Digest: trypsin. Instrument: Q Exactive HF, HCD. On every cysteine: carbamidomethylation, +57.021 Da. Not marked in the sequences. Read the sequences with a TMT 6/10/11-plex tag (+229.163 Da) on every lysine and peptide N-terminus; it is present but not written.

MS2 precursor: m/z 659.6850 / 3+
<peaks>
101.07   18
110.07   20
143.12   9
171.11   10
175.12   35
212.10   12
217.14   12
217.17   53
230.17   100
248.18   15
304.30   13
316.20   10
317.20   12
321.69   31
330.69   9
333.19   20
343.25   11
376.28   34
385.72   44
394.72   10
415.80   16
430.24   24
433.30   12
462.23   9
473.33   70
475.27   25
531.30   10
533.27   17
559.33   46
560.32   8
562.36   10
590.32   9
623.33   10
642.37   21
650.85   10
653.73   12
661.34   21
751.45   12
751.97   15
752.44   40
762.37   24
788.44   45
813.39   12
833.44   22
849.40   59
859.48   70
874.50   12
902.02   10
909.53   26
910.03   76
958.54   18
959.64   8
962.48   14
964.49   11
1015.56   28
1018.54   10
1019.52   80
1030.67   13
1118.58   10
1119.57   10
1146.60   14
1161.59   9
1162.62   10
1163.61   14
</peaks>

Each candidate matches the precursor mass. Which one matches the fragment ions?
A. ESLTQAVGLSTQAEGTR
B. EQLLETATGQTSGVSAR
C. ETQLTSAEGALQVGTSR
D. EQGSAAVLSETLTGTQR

Answer: A

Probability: 0.90
Peaks accounted for: 175.12 -> y1; 333.19 -> y3; 462.23 -> y4; 533.27 -> y5; 661.34 -> y6; 762.37 -> y7; 849.40 -> y8; 962.48 -> y9; 1019.52 -> y10; 1118.58 -> y11; 559.33 -> b3; 788.44 -> b5; 859.48 -> b6; 958.54 -> b7; 1015.56 -> b8; 642.37 -> b4-H2O; 101.07 -> immonium Q; 230.17 -> intact tag